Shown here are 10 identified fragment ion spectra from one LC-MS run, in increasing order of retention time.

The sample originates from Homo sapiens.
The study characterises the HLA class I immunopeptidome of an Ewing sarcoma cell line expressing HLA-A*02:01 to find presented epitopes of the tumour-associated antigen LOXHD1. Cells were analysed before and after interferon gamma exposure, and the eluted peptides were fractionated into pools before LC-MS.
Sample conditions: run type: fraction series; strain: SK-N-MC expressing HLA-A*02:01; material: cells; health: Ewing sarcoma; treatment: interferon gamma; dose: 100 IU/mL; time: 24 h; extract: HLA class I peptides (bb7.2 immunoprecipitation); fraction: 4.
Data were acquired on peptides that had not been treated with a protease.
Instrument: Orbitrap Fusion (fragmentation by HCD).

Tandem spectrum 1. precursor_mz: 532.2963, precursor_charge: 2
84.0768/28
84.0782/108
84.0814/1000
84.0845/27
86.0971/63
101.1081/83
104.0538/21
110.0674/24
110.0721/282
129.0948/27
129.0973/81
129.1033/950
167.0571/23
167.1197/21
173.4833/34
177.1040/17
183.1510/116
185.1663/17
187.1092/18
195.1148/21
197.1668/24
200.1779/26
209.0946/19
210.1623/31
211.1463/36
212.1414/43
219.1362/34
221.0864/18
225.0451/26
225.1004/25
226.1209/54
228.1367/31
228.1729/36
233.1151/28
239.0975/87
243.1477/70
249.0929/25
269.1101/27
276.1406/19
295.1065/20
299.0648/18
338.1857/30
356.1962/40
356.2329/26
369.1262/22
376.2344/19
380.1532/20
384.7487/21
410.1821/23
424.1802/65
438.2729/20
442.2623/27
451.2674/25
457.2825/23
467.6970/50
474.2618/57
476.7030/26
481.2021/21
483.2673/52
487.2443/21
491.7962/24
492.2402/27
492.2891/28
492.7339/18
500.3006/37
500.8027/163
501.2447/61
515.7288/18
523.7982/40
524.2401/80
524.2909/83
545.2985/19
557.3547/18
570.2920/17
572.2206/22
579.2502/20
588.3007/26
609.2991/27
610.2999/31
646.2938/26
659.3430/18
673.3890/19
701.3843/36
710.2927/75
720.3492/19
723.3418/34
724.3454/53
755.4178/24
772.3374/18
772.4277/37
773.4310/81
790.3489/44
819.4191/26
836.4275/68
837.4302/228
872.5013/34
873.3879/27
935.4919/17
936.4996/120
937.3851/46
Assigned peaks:
* 84.08 = imm(K-NH3)
* 86.10 = imm(L/I)
* 101.11 = a1+
* 104.05 = imm(M)
* 200.18 = a2+
* 210.16 = b2-H2O+
* 211.15 = b2-NH3+
* 228.17 = b2+
* 233.12 = y2+
* 380.15 = y3+
* 438.27 = b4-NH3+
* 481.20 = y4+
* 500.30 = precursor-CH4SO++
* 545.30 = y5-CH4SO+
* 609.30 = y5+
* 659.34 = y6-CH4SO+
* 723.34 = y6+
* 772.43 = y7-CH4SO+
* 836.43 = y7+
* 935.49 = y8+
First choice: KVLNKTM(ox)DV (prob. 90%)
Formula: C45H82N12O15S
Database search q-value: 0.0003
Organism: Homo sapiens
Order not shown by the fragments: D8-V9
Likely also present: KM(ox)SSEMHSL (2+, m/z 533.24): y2+ 219.14, b2+ 276.14, y3+ 356.20, b5+ 579.25, b6+ 710.29, y7+ 790.35, y8+ 937.39

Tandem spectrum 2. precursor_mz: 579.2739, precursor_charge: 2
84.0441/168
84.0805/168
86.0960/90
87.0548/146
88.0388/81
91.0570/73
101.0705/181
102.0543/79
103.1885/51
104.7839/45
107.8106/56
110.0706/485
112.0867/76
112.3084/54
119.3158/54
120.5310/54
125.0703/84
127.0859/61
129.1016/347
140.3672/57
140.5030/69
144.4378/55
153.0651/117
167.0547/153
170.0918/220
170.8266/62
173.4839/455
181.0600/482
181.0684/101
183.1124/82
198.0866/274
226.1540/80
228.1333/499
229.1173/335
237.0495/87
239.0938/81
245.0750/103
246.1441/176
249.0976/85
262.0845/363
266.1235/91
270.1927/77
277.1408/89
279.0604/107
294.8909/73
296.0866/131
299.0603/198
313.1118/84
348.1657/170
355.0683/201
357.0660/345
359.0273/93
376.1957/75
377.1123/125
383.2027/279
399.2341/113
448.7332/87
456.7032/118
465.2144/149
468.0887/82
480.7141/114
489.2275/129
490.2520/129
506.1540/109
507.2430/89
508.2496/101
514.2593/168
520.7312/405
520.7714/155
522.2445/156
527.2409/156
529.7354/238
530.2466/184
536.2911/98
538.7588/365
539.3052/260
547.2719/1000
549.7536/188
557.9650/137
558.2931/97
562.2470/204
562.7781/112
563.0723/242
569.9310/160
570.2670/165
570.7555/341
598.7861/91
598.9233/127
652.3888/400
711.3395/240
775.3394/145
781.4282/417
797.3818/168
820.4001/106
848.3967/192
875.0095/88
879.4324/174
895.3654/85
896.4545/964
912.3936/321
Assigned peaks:
* 84.04 = imm(E-H2O)
* 86.10 = imm(L/I)
* 87.05 = a1+
* 88.04 = imm(D)
* 101.07 = imm(Q)
* 102.05 = imm(E)
* 110.07 = imm(H)
* 112.09 = imm(R-NH3)
* 198.09 = b2-CH4SO+
* 228.13 = y2-H2O+
* 229.12 = y2-NH3+
* 246.14 = y2+
* 262.08 = b2+
* 313.11 = b3-CH4SO+
* 377.11 = b3+
* 383.20 = y3+
* 399.23 = ELR internal
* 448.73 = y7++
* 456.70 = b7++
* 490.25 = y8-CH4SO++
* 506.15 = b4+
* 514.26 = DELR internal
* 520.73 = b8++
* 522.24 = y8++
* 536.29 = ELRH internal
* 539.31 = y4+
* 547.27 = precursor-CH4SO++
* 570.27 = precursor-H2O++
* 570.76 = precursor-NH3++
* 652.39 = y5+
* 711.34 = b6-CH4SO+
* 775.34 = b6+
* 781.43 = y6+
* 848.40 = b7-CH4SO+
* 879.43 = y7-NH3+
* 895.37 = b7-NH3+
* 896.45 = y7+
* 912.39 = b7+
First choice: NM(ox)DELRHQV (prob. 99%)
Formula: C46H76N16O17S
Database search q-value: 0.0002
Organism: Homo sapiens
Order not shown by the fragments: none

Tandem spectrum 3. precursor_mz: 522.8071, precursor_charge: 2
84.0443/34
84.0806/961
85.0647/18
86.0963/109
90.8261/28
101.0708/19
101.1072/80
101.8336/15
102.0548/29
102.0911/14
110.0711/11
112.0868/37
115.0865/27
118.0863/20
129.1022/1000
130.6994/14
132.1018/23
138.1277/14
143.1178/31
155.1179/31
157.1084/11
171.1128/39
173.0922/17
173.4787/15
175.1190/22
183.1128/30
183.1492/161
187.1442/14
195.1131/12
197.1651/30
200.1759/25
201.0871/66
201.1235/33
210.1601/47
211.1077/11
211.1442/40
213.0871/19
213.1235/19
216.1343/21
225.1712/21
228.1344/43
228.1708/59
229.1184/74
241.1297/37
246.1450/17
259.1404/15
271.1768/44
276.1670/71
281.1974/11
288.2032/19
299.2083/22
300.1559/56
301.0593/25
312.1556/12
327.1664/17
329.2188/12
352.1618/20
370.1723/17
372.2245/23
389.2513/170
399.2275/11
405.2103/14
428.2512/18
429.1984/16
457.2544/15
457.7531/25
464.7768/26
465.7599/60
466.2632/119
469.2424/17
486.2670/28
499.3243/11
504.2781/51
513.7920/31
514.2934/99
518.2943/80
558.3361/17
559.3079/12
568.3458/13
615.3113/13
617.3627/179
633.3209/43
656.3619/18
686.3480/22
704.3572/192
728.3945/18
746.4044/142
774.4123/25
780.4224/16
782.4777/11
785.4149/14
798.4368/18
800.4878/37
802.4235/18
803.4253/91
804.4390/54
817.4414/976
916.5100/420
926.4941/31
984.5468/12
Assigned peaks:
* 84.04 = imm(E-H2O)
* 84.08 = imm(K-NH3)
* 86.10 = imm(L/I)
* 101.11 = a1+
* 102.05 = imm(E)
* 112.09 = imm(R-NH3)
* 132.10 = y1+
* 200.18 = a2+
* 210.16 = b2-H2O+
* 211.14 = b2-NH3+
* 228.17 = b2+
* 271.18 = y2-NH3+
* 281.20 = b3-H2O+
* 288.20 = y2+
* 299.21 = b3+
* 300.16 = VAE internal
* 372.22 = y3-NH3+
* 389.25 = y3+
* 428.25 = b4+
* 429.20 = AEVE internal
* 457.25 = b8++
* 514.29 = precursor-NH3++
* 518.29 = y4+
* 617.36 = y5+
* 656.36 = b6+
* 728.39 = y6-H2O+
* 746.40 = y6+
* 817.44 = y7+
* 916.51 = y8+
First choice: KVAEVETRL (prob. 99%)
Formula: C45H81N13O15
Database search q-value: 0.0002
Organism: Homo sapiens
Order not shown by the fragments: none
Likely also present: RLSEVRGGGL (2+, m/z 522.30): y3+ 246.15, b4+ 486.27, y6+ 558.34, y8+ 774.41

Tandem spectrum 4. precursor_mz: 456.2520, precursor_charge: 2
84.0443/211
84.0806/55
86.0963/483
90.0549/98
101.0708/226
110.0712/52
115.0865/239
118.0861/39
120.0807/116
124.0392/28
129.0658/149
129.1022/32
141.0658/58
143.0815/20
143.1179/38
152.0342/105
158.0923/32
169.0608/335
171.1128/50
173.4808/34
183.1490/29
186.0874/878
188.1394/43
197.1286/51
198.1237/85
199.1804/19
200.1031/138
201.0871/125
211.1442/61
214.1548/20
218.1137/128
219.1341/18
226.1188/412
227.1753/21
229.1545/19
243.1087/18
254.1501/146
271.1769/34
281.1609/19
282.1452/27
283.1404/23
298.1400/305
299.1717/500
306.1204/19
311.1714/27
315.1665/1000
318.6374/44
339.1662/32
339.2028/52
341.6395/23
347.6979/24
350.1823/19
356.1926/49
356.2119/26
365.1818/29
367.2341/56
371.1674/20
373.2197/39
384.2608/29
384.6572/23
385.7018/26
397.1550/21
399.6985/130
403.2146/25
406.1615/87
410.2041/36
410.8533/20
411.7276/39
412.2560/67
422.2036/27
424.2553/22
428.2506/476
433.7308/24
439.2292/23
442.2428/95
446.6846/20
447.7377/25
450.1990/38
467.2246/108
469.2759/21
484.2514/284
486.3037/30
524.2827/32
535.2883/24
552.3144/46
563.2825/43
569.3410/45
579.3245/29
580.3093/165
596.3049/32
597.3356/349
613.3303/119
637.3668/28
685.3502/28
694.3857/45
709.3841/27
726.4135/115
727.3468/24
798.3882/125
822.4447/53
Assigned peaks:
* 84.04 = imm(Q-NH3)
* 86.10 = imm(L/I)
* 90.05 = y1+
* 101.07 = imm(Q)
* 143.12 = IG-CO internal
* 158.09 = a2+
* 169.06 = b2-NH3+
* 171.11 = IG internal
* 183.15 = LP-CO internal
* 186.09 = b2+
* 198.12 = PQ-CO internal
* 200.10 = y2-H2O+
* 201.09 = y2-NH3+
* 211.14 = LP internal
* 218.11 = y2+
* 226.12 = PQ internal
* 271.18 = a3+
* 281.16 = b3-H2O+
* 282.15 = b3-NH3+
* 298.14 = y3-NH3+
* 299.17 = b3+
* 315.17 = y3+
* 339.17 = b4-NH3+
* 339.20 = QLP internal
* 356.19 = b4+
* 412.26 = IGQL internal
* 428.25 = y4+
* 447.74 = precursor-NH3++
* 467.22 = b5-NH3+
* 484.25 = b5+
* 569.34 = a6+
* 579.32 = b6-H2O+
* 580.31 = b6-NH3+
* 596.30 = y6-NH3+
* 597.34 = b6+
* 613.33 = y6+
* 694.39 = b7+
* 709.38 = y7-NH3+
* 726.41 = y7+
* 822.44 = b8+
First choice: GQIGQLPQA (prob. 99%)
Formula: C39H66N12O13
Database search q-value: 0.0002
Organism: Homo sapiens
Order not shown by the fragments: G1-Q2

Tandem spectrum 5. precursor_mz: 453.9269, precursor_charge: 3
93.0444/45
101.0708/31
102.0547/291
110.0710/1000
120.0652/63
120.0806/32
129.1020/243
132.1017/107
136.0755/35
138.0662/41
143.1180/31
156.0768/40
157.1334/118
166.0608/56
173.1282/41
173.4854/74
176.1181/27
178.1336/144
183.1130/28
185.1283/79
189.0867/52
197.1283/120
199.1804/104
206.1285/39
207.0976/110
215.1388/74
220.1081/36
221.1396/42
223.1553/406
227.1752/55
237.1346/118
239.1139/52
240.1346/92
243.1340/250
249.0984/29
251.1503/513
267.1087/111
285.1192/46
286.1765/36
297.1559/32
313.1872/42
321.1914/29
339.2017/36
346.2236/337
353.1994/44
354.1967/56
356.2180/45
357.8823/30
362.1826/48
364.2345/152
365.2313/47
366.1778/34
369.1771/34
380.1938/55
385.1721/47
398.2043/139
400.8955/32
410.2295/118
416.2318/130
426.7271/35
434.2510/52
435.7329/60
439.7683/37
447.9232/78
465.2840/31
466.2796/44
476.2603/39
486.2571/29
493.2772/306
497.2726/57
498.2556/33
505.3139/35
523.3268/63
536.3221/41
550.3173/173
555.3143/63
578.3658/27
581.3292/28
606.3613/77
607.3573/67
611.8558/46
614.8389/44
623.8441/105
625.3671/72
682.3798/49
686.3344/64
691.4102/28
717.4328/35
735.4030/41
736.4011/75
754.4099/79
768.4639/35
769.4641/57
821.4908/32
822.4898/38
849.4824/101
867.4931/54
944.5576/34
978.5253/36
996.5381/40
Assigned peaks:
* 102.05 = imm(E)
* 110.07 = imm(H)
* 132.10 = y1+
* 199.18 = LL-CO internal
* 223.16 = a2+
* 227.18 = LL internal
* 237.13 = VH internal
* 239.11 = HE-CO internal
* 240.13 = y4-H2O++
* 243.13 = y2-H2O+
* 249.10 = HE-H2O internal
* 251.15 = b2+
* 267.11 = HE internal
* 313.19 = y5++
* 346.22 = b3-H2O+
* 356.22 = LLE internal
* 364.23 = b3+
* 365.23 = KVH internal
* 366.18 = VHE internal
* 380.19 = y3-H2O+
* 398.20 = y3+
* 434.25 = y7++
* 447.92 = precursor-H2O+++
* 465.28 = a4+
* 493.28 = b4+
* 497.27 = y4+
* 550.32 = b9++
* 555.31 = y9++
* 578.37 = a5+
* 606.36 = b5+
* 607.36 = y5-H2O+
* 611.86 = y10++
* 614.84 = b10++
* 625.37 = y5+
* 735.40 = b6+
* 736.40 = y6-H2O+
* 754.41 = y6+
* 849.48 = y7-H2O+
* 867.49 = y7+
* 944.56 = b8-H2O+
* 978.53 = y8-H2O+
* 996.54 = y8+
First choice: HLLELEKVHEL (prob. 99%)
Formula: C62H102N16O18
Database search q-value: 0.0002
Order not shown by the fragments: none

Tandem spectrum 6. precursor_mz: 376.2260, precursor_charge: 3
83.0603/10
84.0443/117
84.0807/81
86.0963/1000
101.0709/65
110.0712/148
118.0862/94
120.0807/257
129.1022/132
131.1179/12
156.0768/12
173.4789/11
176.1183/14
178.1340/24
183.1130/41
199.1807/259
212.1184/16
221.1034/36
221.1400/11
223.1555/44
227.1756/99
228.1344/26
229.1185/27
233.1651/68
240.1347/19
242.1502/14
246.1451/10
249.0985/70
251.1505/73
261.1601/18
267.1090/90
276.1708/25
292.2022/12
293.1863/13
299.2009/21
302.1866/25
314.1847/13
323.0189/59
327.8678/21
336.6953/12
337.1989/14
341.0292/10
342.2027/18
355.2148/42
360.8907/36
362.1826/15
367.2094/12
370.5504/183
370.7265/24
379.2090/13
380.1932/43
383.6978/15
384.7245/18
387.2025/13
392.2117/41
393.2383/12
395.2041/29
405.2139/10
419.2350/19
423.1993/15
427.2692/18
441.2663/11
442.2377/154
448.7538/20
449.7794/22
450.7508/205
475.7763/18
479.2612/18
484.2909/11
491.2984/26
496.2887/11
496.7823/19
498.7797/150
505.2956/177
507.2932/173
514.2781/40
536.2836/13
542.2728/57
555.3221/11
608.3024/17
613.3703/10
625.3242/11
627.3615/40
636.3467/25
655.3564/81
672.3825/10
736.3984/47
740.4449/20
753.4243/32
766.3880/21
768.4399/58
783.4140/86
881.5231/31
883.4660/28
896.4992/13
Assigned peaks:
* 84.04 = imm(E-H2O)
* 84.08 = imm(K-NH3)
* 86.10 = imm(L/I)
* 101.07 = imm(Q)
* 110.07 = imm(H)
* 118.09 = y1+
* 120.08 = imm(F)
* 199.18 = a2+
* 223.16 = HL-CO internal
* 227.18 = b2+
* 228.13 = y2-H2O+
* 229.12 = y2-NH3+
* 233.17 = LF-CO internal
* 240.13 = y4-NH3++
* 242.15 = LQ internal
* 246.15 = y2+
* 249.10 = EH-H2O internal
* 251.15 = HL internal
* 261.16 = LF internal
* 267.11 = EH internal
* 276.17 = FK internal
* 342.20 = y3-NH3+
* 362.18 = EHL-H2O internal
* 370.55 = precursor-NH3+++
* 379.21 = HLQ internal
* 380.19 = EHL internal
* 384.72 = b6++
* 387.20 = FKE-H2O internal
* 395.20 = KEH internal
* 405.21 = FKE internal
* 441.27 = b7++
* 442.24 = y7-NH3++
* 450.75 = y7++
* 479.26 = y4-NH3+
* 496.29 = y4+
* 496.78 = b8-NH3++
* 498.78 = y8-NH3++
* 505.30 = b8++
* 507.29 = y8++
* 542.27 = FKEH internal
* 608.30 = y5-NH3+
* 613.37 = b5-H2O+
* 736.40 = y6-NH3+
* 740.44 = a6+
* 753.42 = y6+
* 768.44 = b6+
* 881.52 = b7+
* 883.47 = y7-NH3+
First choice: LLFKEHLQV (prob. 99%)
Formula: C54H87N13O13
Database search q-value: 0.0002
Organism: Homo sapiens
Order not shown by the fragments: K4-E5

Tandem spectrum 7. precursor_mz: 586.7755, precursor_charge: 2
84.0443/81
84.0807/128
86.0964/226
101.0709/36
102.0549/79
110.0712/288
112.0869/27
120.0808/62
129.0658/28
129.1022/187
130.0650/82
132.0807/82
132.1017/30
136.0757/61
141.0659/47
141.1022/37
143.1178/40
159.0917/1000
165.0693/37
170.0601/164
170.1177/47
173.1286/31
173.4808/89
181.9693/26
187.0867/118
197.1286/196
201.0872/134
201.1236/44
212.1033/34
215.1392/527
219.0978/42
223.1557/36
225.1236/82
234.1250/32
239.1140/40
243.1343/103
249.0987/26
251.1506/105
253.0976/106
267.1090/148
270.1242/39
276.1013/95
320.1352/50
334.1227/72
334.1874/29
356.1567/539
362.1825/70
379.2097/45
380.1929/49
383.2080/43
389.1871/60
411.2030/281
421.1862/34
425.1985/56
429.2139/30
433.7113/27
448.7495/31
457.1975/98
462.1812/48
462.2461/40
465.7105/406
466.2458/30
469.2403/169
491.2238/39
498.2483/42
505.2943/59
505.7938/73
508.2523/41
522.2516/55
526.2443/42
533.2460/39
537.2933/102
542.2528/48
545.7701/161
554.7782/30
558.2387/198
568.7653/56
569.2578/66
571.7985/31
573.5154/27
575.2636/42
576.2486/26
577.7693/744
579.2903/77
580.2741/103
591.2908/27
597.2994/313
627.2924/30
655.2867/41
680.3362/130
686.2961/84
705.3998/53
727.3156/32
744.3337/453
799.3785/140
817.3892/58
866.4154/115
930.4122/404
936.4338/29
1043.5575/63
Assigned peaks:
* 84.04 = imm(E-H2O)
* 86.10 = imm(L/I)
* 101.07 = imm(Q)
* 102.05 = a1+
* 110.07 = imm(H)
* 159.09 = imm(W)
* 201.09 = y2-H2O+
* 215.14 = a2+
* 219.10 = y2+
* 223.16 = LH-CO internal
* 225.12 = b2-H2O+
* 239.11 = HE-CO internal
* 243.13 = b2+
* 249.10 = HE-H2O internal
* 251.15 = LH internal
* 267.11 = HE internal
* 276.10 = M(ox)Q internal
* 334.12 = WM(ox) internal
* 356.16 = y3+
* 362.18 = LHE-H2O internal
* 379.21 = QLH internal
* 380.19 = LHE internal
* 389.19 = M(ox)QL internal
* 411.20 = b3-H2O+
* 429.21 = b3+
* 433.71 = y7-CH4SO++
* 457.20 = y7-NH3++
* 462.18 = WM(ox)Q internal
* 465.71 = y7++
* 469.24 = y4+
* 508.25 = QLHE internal
* 522.25 = y8++
* 526.24 = M(ox)QLH internal
* 533.25 = b8-H2O++
* 542.25 = b8++
* 554.78 = precursor-CH4SO++
* 558.24 = b4-H2O+
* 575.26 = LWM(ox)Q internal
* 576.25 = b4+
* 577.77 = precursor-H2O++
* 579.29 = y5-H2O+
* 580.27 = y5-NH3+
* 597.30 = y5+
* 680.34 = y6-CH4SO+
* 686.30 = b5-H2O+
* 744.33 = y6+
* 799.38 = b6-H2O+
* 817.39 = b6+
* 866.42 = y7-CH4SO+
* 930.41 = y7+
* 936.43 = b7-H2O+
First choice: ELWM(ox)QLHEA (prob. 99%)
Formula: C52H77N13O16S
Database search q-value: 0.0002
Organism: Homo sapiens
Order not shown by the fragments: none

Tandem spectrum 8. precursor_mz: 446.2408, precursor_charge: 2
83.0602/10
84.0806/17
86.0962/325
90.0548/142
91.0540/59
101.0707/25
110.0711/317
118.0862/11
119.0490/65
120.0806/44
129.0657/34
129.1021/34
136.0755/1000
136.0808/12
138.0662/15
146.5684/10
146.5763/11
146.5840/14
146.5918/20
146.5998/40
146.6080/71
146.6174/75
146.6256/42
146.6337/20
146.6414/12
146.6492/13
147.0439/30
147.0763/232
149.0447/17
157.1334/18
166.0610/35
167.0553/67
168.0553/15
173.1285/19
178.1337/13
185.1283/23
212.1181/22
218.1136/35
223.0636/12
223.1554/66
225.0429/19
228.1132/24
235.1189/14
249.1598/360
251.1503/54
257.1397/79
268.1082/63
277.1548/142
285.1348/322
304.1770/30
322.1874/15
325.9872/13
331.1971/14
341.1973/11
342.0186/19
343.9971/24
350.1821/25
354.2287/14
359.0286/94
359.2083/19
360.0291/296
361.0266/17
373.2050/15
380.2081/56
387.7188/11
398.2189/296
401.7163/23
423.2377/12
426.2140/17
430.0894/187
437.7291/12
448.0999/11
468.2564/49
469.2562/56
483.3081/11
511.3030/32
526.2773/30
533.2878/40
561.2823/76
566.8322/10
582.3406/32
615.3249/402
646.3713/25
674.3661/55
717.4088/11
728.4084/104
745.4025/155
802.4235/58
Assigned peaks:
* 86.10 = imm(L/I)
* 90.05 = y1+
* 110.07 = imm(H)
* 120.08 = imm(F)
* 129.07 = y2-H2O+
* 136.08 = imm(Y)
* 147.08 = y2+
* 157.13 = IA-CO internal
* 185.13 = IA internal
* 218.11 = y3+
* 223.16 = HI-CO internal
* 249.16 = a2+
* 251.15 = HI internal
* 257.14 = FH-CO internal
* 277.15 = b2+
* 285.13 = FH internal
* 322.19 = HIA internal
* 331.20 = y4+
* 373.21 = b6++
* 398.22 = LFH internal
* 401.72 = b7++
* 437.73 = precursor-NH3++
* 468.26 = y5+
* 469.26 = FHIA internal
* 511.30 = LFHI internal
* 533.29 = a4+
* 561.28 = b4+
* 615.32 = y6+
* 646.37 = a5+
* 674.37 = b5+
* 717.41 = a6+
* 728.41 = y7+
* 745.40 = b6+
* 802.42 = b7+
First choice: YLFHIAGA (prob. 99%)
Formula: C44H62N10O10
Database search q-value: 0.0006
Organism: Homo sapiens
Order not shown by the fragments: none

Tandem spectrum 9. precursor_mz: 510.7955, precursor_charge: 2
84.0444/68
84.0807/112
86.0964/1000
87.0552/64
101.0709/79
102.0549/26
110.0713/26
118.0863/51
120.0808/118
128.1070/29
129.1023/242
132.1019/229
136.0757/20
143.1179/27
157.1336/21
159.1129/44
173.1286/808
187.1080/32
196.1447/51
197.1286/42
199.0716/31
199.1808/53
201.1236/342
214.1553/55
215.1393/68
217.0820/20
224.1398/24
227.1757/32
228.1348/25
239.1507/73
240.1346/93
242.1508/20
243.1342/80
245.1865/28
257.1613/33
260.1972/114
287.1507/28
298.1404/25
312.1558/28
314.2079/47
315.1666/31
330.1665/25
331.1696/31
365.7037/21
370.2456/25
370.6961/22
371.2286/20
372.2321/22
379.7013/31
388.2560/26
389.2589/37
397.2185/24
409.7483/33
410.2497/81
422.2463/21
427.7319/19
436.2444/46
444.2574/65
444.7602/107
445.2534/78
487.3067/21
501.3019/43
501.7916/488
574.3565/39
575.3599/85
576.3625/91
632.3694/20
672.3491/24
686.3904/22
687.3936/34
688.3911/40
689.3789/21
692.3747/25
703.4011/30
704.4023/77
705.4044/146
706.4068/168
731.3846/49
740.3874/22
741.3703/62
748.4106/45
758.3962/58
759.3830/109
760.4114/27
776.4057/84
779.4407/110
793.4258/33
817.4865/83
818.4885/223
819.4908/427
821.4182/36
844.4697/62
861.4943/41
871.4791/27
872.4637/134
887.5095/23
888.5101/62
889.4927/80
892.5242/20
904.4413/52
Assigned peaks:
* 84.04 = imm(Q-NH3)
* 86.10 = imm(L/I)
* 101.07 = a1+
* 120.08 = imm(F)
* 132.10 = y1+
* 214.16 = a2+
* 224.14 = b2-H2O+
* 227.18 = y2-H2O+
* 242.15 = b2+
* 245.19 = y2+
* 314.21 = y3-H2O+
* 379.70 = b7-H2O++
* 436.24 = b8-H2O++
* 445.25 = b8++
* 501.79 = precursor-H2O++
* 632.37 = y6+
* 672.35 = b6-NH3+
* 689.38 = b6+
* 748.41 = a7+
* 758.40 = b7-H2O+
* 759.38 = b7-NH3+
* 776.41 = b7+
* 779.44 = y7+
* 861.49 = a8+
* 871.48 = b8-H2O+
* 872.46 = b8-NH3+
* 889.49 = b8+
* 892.52 = y8+
First choice: QLFRGSSLL (prob. 99%)
Formula: C46H77N13O13
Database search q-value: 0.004
Organism: Homo sapiens
Order not shown by the fragments: R4-S6

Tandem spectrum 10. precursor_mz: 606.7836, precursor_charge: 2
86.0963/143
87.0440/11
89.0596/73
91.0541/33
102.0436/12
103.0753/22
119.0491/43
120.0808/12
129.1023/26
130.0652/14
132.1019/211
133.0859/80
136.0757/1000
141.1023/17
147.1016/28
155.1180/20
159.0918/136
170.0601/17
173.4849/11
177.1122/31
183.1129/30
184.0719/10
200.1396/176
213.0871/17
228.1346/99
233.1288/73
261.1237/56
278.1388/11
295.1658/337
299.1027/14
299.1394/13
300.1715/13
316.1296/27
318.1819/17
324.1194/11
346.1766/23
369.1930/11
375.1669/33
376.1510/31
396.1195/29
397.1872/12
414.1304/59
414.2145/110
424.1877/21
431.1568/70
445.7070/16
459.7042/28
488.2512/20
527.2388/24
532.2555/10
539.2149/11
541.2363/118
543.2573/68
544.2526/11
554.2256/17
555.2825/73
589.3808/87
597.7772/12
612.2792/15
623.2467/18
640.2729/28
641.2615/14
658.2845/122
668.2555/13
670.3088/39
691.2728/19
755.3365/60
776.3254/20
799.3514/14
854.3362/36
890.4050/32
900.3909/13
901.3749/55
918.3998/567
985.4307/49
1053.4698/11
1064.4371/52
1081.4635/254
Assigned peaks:
* 86.10 = imm(L/I)
* 132.10 = y1+
* 136.08 = imm(Y)
* 159.09 = imm(W)
* 200.14 = a2+
* 213.09 = DP internal
* 228.13 = b2+
* 233.13 = PY-CO internal
* 261.12 = PY internal
* 295.17 = y2+
* 300.17 = LW internal
* 316.13 = WE internal
* 376.15 = DPY internal
* 397.19 = b3-NH3+
* 414.21 = b3+
* 424.19 = PYY internal
* 431.16 = WED internal
* 539.21 = DPYY internal
* 543.26 = b4+
* 555.28 = y4+
* 597.78 = precursor-H2O++
* 640.27 = b5-H2O+
* 641.26 = b5-NH3+
* 658.28 = b5+
* 670.31 = y5+
* 755.34 = b6+
* 799.35 = y6+
* 890.41 = a7+
* 900.39 = b7-H2O+
* 901.37 = b7-NH3+
* 918.40 = b7+
* 985.43 = y7+
* 1053.47 = a8+
* 1064.44 = b8-NH3+
* 1081.46 = b8+
First choice: NLWEDPYYL (prob. 99%)
Formula: C59H77N11O17
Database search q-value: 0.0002
Organism: Homo sapiens
Order not shown by the fragments: N1-L2